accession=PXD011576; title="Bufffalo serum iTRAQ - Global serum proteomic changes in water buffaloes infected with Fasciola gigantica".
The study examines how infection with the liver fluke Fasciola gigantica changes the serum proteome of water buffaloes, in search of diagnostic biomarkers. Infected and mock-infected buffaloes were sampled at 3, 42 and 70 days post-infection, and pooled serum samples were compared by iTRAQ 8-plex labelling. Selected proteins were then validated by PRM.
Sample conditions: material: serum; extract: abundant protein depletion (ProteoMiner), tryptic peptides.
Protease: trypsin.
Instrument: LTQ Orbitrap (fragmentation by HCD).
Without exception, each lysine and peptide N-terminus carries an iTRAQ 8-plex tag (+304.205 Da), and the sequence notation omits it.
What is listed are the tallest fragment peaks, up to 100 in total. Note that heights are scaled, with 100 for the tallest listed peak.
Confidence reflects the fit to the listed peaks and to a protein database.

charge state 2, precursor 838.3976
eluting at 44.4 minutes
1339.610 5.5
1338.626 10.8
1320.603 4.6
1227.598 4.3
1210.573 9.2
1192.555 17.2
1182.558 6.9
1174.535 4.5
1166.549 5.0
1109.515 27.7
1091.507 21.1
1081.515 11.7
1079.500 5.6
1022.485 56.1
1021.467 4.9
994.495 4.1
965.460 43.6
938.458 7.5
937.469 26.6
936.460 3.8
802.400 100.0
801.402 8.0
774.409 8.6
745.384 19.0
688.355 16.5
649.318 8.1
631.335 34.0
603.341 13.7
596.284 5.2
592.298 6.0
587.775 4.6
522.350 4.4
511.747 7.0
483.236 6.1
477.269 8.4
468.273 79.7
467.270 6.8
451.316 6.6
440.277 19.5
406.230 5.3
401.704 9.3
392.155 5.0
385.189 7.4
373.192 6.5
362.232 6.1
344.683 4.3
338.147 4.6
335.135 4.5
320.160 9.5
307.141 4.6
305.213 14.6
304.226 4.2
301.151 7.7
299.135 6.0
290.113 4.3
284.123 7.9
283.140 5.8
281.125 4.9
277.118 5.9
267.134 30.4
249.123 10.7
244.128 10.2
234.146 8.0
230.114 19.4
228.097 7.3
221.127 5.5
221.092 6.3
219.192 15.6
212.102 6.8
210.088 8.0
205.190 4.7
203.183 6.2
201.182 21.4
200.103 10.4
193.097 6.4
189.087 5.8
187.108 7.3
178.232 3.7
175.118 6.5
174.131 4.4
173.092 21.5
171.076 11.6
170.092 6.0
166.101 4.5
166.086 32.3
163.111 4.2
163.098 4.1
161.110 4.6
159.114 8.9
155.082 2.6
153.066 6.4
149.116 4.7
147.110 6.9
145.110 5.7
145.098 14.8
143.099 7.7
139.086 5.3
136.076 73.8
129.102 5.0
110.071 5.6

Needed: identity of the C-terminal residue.
It is phenylalanine (F).

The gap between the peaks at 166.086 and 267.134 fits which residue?
That is a gap of 101.048, so it matches threonine (T) (residue mass 101.048).

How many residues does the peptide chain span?
Peptide length = 13 residues.

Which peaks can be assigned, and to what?
y1+: 166.086
y2+: 267.134
b1+: 468.273
b2+: 631.335
b3+: 688.355
b4+: 745.384
b5+: 802.400
b6+: 965.460
b7+: 1022.485
b8+: 1109.515
b9+: 1210.573
b10+: 1338.626
y2-H2O+: 249.123
y3-H2O+: 320.160
b8-H2O+: 1091.507
b9-H2O+: 1192.555
b10-H2O+: 1320.603
a1+: 440.277
a2+: 603.341
a5+: 774.409
a6+: 937.469
a7+: 994.495
a8+: 1081.515
internal AT-CO: 145.098
internal AT-H2O: 155.082
internal ST-H2O: 171.076
internal AT: 173.092
internal ST: 189.087
internal YG-CO: 193.097
internal QA: 200.103
internal TQ-H2O: 212.102
internal YG: 221.092
internal TQ: 230.114
internal TQA-H2O: 283.140
internal TQA: 301.151
internal YGGG: 335.135
immonium Y: 136.076
intact tag: 305.213

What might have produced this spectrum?
* YYGGGYGSTQATF, probability 99%

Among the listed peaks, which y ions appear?
y1 and y2.